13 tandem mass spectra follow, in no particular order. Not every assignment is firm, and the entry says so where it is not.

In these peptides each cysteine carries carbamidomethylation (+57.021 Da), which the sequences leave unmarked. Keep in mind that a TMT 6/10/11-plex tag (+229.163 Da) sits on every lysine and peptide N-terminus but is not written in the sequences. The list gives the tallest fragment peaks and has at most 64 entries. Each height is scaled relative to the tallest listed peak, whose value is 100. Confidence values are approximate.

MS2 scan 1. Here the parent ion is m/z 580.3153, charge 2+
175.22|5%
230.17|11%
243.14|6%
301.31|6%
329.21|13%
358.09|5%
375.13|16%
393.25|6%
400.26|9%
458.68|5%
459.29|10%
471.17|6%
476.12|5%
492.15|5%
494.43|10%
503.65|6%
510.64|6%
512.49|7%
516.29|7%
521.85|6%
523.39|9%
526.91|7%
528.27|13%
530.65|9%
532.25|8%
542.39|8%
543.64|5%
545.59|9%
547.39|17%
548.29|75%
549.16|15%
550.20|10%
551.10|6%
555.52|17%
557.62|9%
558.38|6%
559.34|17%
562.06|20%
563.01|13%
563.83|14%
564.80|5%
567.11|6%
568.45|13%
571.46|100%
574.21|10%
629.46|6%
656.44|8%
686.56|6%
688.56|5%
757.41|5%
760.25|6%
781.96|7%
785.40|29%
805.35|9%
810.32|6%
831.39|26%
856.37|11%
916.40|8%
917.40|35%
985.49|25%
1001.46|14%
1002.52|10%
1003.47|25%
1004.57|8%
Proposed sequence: VAQQEAER
Confidence in the match: 99%
Mass error: -3.1 ppm
Specificity: one end was not made by the enzyme
Order not shown by the fragments: none
Fragment assignments: 175.22 -> y1, 375.13 -> y3, 760.25 -> y6, 831.39 -> y7, 329.21 -> b1, 400.26 -> b2, 528.27 -> b3, 656.44 -> b4, 785.40 -> b5, 856.37 -> b6, 985.49 -> b7, 358.09 -> y3-NH3, 301.31 -> a1, 757.41 -> a5, 571.46 -> parent-H2O^2

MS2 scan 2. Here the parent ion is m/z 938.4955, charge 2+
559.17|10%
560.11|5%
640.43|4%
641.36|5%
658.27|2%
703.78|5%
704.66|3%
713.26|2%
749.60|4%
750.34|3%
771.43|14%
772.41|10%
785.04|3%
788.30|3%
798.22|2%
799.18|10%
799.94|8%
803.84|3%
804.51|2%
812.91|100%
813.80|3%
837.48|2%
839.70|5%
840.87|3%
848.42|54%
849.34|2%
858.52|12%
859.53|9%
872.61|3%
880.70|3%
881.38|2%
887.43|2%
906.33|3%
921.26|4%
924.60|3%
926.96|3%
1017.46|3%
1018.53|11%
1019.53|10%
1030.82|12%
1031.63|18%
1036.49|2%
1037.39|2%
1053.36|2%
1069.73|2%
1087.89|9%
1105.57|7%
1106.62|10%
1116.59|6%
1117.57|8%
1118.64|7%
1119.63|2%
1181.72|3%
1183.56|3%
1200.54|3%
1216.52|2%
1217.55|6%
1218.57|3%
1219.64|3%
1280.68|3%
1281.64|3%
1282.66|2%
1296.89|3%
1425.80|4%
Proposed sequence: GEELLSPLNLEQAAY
Confidence in the match: 65%
Fragment assignments: 1018.53 -> y9, 1105.57 -> y10, 658.27 -> b4, 771.43 -> b5, 858.52 -> b6, 1200.54 -> y11-H2O, 640.43 -> b4-H2O

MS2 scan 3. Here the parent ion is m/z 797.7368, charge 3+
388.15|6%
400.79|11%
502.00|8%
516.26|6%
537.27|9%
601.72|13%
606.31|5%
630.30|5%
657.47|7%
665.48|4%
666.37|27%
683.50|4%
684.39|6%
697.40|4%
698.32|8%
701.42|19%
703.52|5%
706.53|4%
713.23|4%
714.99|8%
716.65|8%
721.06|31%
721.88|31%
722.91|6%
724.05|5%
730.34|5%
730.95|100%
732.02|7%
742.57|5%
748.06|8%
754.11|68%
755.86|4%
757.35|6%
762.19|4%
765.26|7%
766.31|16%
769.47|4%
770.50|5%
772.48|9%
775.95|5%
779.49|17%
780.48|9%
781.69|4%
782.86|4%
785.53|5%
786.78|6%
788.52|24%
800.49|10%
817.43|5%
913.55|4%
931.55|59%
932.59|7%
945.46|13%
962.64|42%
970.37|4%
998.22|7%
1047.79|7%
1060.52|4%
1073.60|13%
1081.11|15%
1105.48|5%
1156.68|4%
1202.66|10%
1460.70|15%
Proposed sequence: GGGSGGGGTQGAEEEPPPPLQAVL
Confidence in the match: 90%
Mass error: -1.3 ppm
Protein match: Translation initiation factor eIF2B subunit epsilon (Eif2b5, Q64350)
Species: Rattus norvegicus
Specificity: one end was not made by the enzyme
Order not shown by the fragments: G1-T9, G11-A12, P17-A22, V23-L24
Fragment assignments: 931.55 -> y9, 1060.52 -> y10, 817.43 -> b9, 945.46 -> b10, 1073.60 -> b12, 537.27 -> b12^2, 1202.66 -> b13, 601.72 -> b13^2, 666.37 -> b14^2, 1460.70 -> b15, 730.95 -> b15^2, 779.49 -> b16^2, 1081.11 -> b22^2, 698.32 -> b8-H2O, 657.47 -> b14-H2O^2, 770.50 -> b16-H2O^2, 932.59 -> y9 13C

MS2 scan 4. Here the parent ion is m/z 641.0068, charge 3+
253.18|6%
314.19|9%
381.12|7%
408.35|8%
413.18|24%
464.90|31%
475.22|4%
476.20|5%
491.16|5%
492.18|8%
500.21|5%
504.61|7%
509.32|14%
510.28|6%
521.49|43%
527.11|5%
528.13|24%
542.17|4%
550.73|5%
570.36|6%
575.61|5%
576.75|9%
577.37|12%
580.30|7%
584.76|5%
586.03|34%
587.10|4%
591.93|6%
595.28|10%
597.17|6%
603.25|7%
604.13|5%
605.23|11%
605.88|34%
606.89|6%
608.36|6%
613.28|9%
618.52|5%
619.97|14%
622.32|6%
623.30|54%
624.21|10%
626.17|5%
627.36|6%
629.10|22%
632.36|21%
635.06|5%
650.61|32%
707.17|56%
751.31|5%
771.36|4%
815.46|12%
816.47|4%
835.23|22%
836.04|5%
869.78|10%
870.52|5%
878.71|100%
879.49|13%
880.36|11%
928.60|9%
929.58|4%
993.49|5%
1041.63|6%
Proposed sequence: AQASEVLLEELQQSF
Confidence in the match: 90%
Mass error: -3.0 ppm
Protein match: Rab GTPase-binding effector protein 1 (Rabep1, O35550)
Species: Rattus norvegicus
Specificity: one end was not made by the enzyme
Order not shown by the fragments: A1-A3, S4-V6
Fragment assignments: 253.18 -> y2, 381.12 -> y3, 509.32 -> y4, 622.32 -> y5, 751.31 -> y6, 993.49 -> y8, 500.21 -> b3, 815.46 -> b6, 408.35 -> b6^2, 928.60 -> b7, 464.90 -> b7^2, 1041.63 -> b8, 521.49 -> b8^2, 586.03 -> b9^2, 650.61 -> b10^2, 707.17 -> b11^2, 835.23 -> b13^2, 878.71 -> b14^2, 491.16 -> y4-H2O, 492.18 -> y4-NH3, 605.23 -> y5-NH3, 570.36 -> b4-NH3, 576.75 -> b9-H2O^2, 510.28 -> y4 13C, 816.47 -> b6 13C, 929.58 -> b7 13C

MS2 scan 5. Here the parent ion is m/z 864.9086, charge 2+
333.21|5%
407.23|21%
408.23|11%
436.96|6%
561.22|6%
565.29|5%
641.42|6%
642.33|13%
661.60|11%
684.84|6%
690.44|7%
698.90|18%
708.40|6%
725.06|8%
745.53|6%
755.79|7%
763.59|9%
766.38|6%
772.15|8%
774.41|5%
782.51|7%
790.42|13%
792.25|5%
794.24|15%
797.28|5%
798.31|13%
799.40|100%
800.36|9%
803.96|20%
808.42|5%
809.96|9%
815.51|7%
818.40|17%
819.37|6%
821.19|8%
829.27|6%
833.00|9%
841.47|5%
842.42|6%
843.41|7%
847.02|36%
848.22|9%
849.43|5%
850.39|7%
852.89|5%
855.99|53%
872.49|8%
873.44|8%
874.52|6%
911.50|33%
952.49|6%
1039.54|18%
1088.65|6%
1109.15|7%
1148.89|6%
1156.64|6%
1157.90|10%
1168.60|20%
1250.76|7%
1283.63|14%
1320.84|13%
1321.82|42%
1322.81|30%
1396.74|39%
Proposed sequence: MGFCSVQEDINSL
Confidence in the match: 99%
Mass error: -2.0 ppm
Protein match: Hydroxymethylglutaryl-CoA synthase, mitochondrial (Hmgcs2, P22791)
Species: Rattus norvegicus
Specificity: one end was not made by the enzyme
Order not shown by the fragments: M1-F3, C4-V6, N11-L13
Fragment assignments: 561.22 -> y5, 690.44 -> y6, 818.40 -> y7, 565.29 -> b3, 911.50 -> b6, 1039.54 -> b7, 1168.60 -> b8, 1283.63 -> b9, 1396.74 -> b10, 708.40 -> b4-NH3, 855.99 -> parent-H2O^2, 819.37 -> y7 13C

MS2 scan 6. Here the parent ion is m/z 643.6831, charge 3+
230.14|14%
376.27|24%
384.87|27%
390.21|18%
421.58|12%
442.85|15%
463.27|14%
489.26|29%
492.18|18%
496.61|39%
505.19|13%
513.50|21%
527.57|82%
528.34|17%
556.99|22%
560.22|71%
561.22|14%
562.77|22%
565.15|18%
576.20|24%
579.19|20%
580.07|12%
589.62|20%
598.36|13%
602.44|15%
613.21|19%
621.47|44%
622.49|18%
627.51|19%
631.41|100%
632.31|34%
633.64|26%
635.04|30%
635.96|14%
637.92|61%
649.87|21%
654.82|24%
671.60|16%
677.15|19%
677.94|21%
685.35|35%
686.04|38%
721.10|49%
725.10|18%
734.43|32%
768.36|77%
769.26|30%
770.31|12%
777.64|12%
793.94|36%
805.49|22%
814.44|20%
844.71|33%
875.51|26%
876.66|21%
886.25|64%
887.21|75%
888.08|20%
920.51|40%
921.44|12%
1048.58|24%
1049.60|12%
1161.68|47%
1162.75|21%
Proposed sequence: LYDLADQLHAAVGASR
Confidence in the match: 99%
Mass error: -2.3 ppm
Protein match: Electron transfer flavoprotein subunit alpha, mitochondrial (Etfa, P13803)
Species: Rattus norvegicus
Specificity: one end was not made by the enzyme
Order not shown by the fragments: Y2-D3, G13-R16
Fragment assignments: 390.21 -> y4, 489.26 -> y5, 560.22 -> y6, 631.41 -> y7, 768.36 -> y8, 384.87 -> y8^2, 505.19 -> y10^2, 562.77 -> y11^2, 598.36 -> y12^2, 654.82 -> y13^2, 793.94 -> y15^2, 621.47 -> b3, 734.43 -> b4, 805.49 -> b5, 920.51 -> b6, 1048.58 -> b7, 1161.68 -> b8, 649.87 -> b9^2, 685.35 -> b10^2, 721.10 -> b11^2, 637.92 -> parent-H2O^3, 561.22 -> y6 13C, 622.49 -> b3 13C, 632.31 -> y7 13C, 769.26 -> y8 13C, 921.44 -> b6 13C, 1049.60 -> b7 13C, 1162.75 -> b8 13C

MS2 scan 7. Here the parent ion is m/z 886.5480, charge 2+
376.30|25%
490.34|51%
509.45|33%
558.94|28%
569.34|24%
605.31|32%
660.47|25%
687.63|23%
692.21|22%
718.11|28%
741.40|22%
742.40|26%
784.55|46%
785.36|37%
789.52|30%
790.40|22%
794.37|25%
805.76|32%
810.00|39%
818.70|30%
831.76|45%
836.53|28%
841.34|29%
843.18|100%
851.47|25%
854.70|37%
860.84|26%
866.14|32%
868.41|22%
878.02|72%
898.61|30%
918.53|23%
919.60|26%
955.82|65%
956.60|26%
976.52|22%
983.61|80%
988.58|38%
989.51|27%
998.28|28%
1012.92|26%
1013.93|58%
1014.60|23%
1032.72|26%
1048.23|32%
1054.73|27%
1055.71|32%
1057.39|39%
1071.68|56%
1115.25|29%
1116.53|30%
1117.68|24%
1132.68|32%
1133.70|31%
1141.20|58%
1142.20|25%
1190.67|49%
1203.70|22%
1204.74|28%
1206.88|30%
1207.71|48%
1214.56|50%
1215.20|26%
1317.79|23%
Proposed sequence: LLLATIEAIN(deam)GGK
Confidence in the match: 99%
Mass error: -2.6 ppm
Protein match: Aldehyde dehydrogenase 1A1 (Aldh1a1, P51647)
Species: Rattus norvegicus
Order not shown by the fragments: L1-L3
Fragment assignments: 376.30 -> y1, 490.34 -> y3, 605.31 -> y4, 789.52 -> y6, 918.53 -> y7, 1132.68 -> y9, 1203.70 -> y10, 569.34 -> b3, 741.40 -> b5, 854.70 -> b6, 983.61 -> b7, 1054.73 -> b8, 1014.60 -> y8-NH3, 836.53 -> b6-H2O

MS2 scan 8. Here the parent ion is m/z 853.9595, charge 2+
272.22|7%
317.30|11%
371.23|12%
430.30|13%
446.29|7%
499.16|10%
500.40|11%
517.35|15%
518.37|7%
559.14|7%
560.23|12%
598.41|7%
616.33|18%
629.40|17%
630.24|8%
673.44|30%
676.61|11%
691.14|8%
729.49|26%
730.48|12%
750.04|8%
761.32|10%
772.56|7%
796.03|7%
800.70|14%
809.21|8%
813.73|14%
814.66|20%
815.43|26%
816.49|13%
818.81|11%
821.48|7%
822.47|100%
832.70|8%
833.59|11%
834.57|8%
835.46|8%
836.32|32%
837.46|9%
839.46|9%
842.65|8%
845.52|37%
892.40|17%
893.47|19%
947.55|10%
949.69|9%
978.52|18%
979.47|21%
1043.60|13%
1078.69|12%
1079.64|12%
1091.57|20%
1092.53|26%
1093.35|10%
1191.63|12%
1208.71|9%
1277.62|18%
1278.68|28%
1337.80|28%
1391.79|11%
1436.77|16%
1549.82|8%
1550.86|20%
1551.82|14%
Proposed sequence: SISVLYGEEEVPR
Confidence in the match: 99%
Mass error: -2.6 ppm
Protein match: Filamin A (Flna, A0A8I5ZV49)
Species: Rattus norvegicus
Specificity: one end was not made by the enzyme
Order not shown by the fragments: P12-R13
Fragment assignments: 272.22 -> y2, 371.23 -> y3, 500.40 -> y4, 629.40 -> y5, 815.43 -> y7, 978.52 -> y8, 1091.57 -> y9, 1277.62 -> y11, 317.30 -> b1, 430.30 -> b2, 517.35 -> b3, 616.33 -> b4, 729.49 -> b5, 949.69 -> b7, 1078.69 -> b8, 598.41 -> b4-H2O, 630.24 -> y5 13C, 730.48 -> b5 13C, 816.49 -> y7 13C

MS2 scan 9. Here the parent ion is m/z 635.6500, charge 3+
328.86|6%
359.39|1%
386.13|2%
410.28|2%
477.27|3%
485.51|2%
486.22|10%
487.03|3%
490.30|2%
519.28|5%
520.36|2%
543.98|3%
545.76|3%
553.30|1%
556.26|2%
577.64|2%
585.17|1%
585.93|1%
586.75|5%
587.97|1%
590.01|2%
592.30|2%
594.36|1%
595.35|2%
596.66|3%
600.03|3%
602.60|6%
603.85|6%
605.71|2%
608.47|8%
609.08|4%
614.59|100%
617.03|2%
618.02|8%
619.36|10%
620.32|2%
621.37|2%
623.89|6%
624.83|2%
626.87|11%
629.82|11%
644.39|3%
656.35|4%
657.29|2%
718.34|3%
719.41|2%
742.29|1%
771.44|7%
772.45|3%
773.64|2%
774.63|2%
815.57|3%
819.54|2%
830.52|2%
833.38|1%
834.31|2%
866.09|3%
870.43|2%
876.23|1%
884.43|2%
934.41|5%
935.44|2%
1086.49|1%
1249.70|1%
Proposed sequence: LM(ox)EVTDSLDHCIAR
Confidence in the match: 99%
Mass error: -2.8 ppm
Protein match: Urocanate hydratase (Uroc1, D3ZIC2)
Species: Rattus norvegicus
Specificity: one end was not made by the enzyme
Order not shown by the fragments: L1-E3, C11-I12
Fragment assignments: 519.28 -> y4, 656.35 -> y5, 328.86 -> y5^2, 771.44 -> y6, 884.43 -> y7, 486.22 -> y8^2, 1086.49 -> y9, 543.98 -> y9^2, 619.36 -> b3, 718.34 -> b4, 934.41 -> b6, 830.52 -> b12^2, 866.09 -> b13^2, 477.27 -> y8-H2O^2, 629.82 -> parent-H2O^3, 520.36 -> y4 13C, 620.32 -> b3 13C, 657.29 -> y5 13C, 719.41 -> b4 13C, 772.45 -> y6 13C, 935.44 -> b6 13C

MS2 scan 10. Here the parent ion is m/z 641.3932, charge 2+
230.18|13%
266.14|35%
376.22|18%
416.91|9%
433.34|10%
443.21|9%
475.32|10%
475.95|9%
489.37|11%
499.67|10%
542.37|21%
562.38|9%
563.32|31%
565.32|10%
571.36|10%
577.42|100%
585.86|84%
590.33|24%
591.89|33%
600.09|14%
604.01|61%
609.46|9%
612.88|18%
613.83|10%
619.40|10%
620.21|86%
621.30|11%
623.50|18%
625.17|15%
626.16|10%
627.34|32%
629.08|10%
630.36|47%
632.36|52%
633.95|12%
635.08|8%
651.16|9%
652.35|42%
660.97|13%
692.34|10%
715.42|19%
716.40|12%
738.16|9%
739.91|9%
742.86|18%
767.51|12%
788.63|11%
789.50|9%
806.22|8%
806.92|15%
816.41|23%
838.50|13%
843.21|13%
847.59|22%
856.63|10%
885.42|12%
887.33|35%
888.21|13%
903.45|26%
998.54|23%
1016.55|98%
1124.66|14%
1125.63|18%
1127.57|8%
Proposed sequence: TLADYLK
Confidence in the match: 90%
Mass error: -2.1 ppm
Protein match: Dipeptidyl peptidase 4 (Dpp4, P14740)
Species: Rattus norvegicus
Specificity: one end was not made by the enzyme
Order not shown by the fragments: T1-L2
Fragment assignments: 376.22 -> y1, 489.37 -> y2, 652.35 -> y3, 767.51 -> y4, 838.50 -> y5, 630.36 -> b4, 632.36 -> parent-H2O^2

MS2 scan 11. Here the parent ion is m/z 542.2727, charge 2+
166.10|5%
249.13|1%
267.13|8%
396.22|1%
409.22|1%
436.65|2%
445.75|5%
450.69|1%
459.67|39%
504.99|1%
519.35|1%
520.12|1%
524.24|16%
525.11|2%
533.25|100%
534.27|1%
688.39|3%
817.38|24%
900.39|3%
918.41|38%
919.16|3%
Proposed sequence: LESEETF
Confidence in the match: 99%
Mass error: -2.4 ppm
Protein match: Complement C3 (C3, P01026)
Species: Rattus norvegicus
Specificity: one end was not made by the enzyme
Order not shown by the fragments: L1-E4
Fragment assignments: 166.10 -> y1, 267.13 -> y2, 396.22 -> y3, 688.39 -> b4, 817.38 -> b5, 918.41 -> b6, 249.13 -> y2-H2O, 900.39 -> b6-H2O, 533.25 -> parent-H2O^2

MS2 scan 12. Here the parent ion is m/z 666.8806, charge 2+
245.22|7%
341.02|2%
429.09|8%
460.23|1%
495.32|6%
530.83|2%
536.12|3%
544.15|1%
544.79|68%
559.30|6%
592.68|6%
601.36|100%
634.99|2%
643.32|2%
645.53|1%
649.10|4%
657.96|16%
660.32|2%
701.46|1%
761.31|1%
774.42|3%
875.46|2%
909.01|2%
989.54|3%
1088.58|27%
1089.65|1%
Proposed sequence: TEVTTNNVLL
Confidence in the match: 99%
Mass error: -2.5 ppm
Specificity: one end was not made by the enzyme
Order not shown by the fragments: T1-E2, T5-N6
Fragment assignments: 245.22 -> y2, 774.42 -> y7, 460.23 -> b2, 559.30 -> b3, 660.32 -> b4, 875.46 -> b6, 989.54 -> b7, 1088.58 -> b8, 643.32 -> b4-NH3, 657.96 -> parent-H2O^2, 1089.65 -> b8 13C

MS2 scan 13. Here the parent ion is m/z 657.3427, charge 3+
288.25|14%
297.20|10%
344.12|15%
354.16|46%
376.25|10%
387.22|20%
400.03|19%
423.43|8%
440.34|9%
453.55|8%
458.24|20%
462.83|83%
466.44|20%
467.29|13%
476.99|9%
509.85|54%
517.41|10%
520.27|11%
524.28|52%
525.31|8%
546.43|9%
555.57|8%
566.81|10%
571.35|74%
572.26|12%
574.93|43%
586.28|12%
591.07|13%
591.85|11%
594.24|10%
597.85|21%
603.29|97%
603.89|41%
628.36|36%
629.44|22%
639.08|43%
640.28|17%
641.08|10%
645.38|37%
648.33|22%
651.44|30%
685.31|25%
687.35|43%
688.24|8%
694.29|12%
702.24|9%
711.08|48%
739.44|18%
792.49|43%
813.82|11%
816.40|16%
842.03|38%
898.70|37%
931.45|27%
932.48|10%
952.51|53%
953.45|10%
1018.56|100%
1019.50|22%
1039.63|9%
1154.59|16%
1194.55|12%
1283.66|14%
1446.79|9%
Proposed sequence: DILGGN(-nh3)GISDEYHVIR
Confidence in the match: 50%
Fragment assignments: 288.25 -> y2, 387.22 -> y3, 524.28 -> y4, 687.35 -> y5, 344.12 -> y5^2, 816.40 -> y6, 931.45 -> y7, 466.44 -> y7^2, 1018.56 -> y8, 509.85 -> y8^2, 813.82 -> y15^2, 458.24 -> b2, 571.35 -> b3, 628.36 -> b4, 685.31 -> b5, 952.51 -> b8, 476.99 -> b8^2, 1039.63 -> b9, 520.27 -> b9^2, 1154.59 -> b10, 1283.66 -> b11, 1446.79 -> b12, 792.49 -> b13^2, 842.03 -> b14^2, 898.70 -> b15^2, 440.34 -> b2-H2O, 651.44 -> parent-H2O^3, 525.31 -> y4 13C, 572.26 -> b3 13C, 688.24 -> y5 13C, 932.48 -> y7 13C, 953.45 -> b8 13C, 1019.50 -> y8 13C

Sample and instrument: The biological material was derived from Rattus norvegicus. Sample conditions: strain: Han Wistar (RjHan:WI); time: 12 weeks on diet; diet: CDAA and CSAA animals mixed in one TMT plex. Peptides were produced with trypsin as the protease. Peptides were fragmented with CID and the spectra were recorded on Orbitrap Fusion Lumos. The fragment scans are low resolution (about ±0.5 m/z).